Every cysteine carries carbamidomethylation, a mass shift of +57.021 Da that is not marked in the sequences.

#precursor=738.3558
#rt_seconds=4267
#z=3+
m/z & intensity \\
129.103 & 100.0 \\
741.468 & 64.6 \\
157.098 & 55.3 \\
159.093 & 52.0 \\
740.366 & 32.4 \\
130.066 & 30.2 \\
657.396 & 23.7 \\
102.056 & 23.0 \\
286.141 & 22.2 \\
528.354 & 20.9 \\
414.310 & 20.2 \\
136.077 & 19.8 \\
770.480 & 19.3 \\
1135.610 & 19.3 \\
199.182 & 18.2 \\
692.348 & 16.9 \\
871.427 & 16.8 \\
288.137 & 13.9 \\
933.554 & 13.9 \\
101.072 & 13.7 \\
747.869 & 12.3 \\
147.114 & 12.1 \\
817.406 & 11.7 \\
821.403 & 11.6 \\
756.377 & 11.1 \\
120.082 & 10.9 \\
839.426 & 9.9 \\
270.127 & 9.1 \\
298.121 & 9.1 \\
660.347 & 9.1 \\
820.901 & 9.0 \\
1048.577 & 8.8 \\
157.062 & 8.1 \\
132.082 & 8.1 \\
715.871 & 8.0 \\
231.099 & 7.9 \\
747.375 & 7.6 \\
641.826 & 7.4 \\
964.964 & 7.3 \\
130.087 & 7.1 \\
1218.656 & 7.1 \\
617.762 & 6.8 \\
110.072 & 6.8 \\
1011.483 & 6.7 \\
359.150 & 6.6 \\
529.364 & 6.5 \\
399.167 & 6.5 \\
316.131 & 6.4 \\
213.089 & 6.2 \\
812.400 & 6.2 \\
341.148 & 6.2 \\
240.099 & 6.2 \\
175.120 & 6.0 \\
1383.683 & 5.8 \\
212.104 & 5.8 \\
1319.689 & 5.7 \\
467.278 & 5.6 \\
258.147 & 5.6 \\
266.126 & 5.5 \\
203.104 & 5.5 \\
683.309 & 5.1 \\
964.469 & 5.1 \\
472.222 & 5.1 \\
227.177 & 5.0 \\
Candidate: GVEWTEQTM[+15.9949]SDYLENPK[+42.0470]K - good
Modified residues: oxidation on M9 and trimethylation on K17
Elemental formula: C97H149N23O34S
Calculated mass: 2212.0358 Da
Intensity explained: 71%
Backbone bonds with an ion: 15 of 17
Protein: Cytochrome c (CYC1, P53698)
Interpreted peaks: 147.114 (y1) | 414.310 (y3) | 528.354 (y4) | 657.396 (y5) | 770.480 (y6) | 933.554 (y7) | 467.278 (y7 2+) | 1048.577 (y8) | 1135.610 (y9) | 641.826 (y10 2+) | 1383.683 (y11) | 692.348 (y11 2+) | 756.377 (y12 2+) | 820.901 (y13 2+) | 871.427 (y14 2+) | 964.469 (y15 2+) | 157.098 (b2) | 286.141 (b3) | 472.222 (b4) | 130.087 (y1-NH3) | 1319.689 (y11-CH4SO) | 660.347 (y11-CH4SO 2+) | 747.375 (y12-H2O 2+) | 747.869 (y12-NH3 2+) | 839.426 (y14-CH4SO 2+) | 129.103 (a2) | 258.147 (a3) | 203.104 (int TE-CO) | 212.104 (int NP) | 213.089 (int TE-H2O) | 231.099 (int TE) | 270.127 (int WT-H2O) | 288.137 (int WT) | 298.121 (int EW-H2O) | 316.131 (int EW) | 341.148 (int ENP) | 101.072 (immonium Q) | 102.056 (immonium E) | 136.077 (immonium Y) | 159.093 (immonium W) | 821.403 (y13 2+ M+1) | 964.964 (y15 2+ M+1)

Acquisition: The origin of the sample is Candida albicans. Conditions of this sample: material: isolated mitochondria; extract: FASP trypsin digest. Enzyme used for proteolysis: trypsin. Instrument: LTQ Orbitrap Elite, HCD.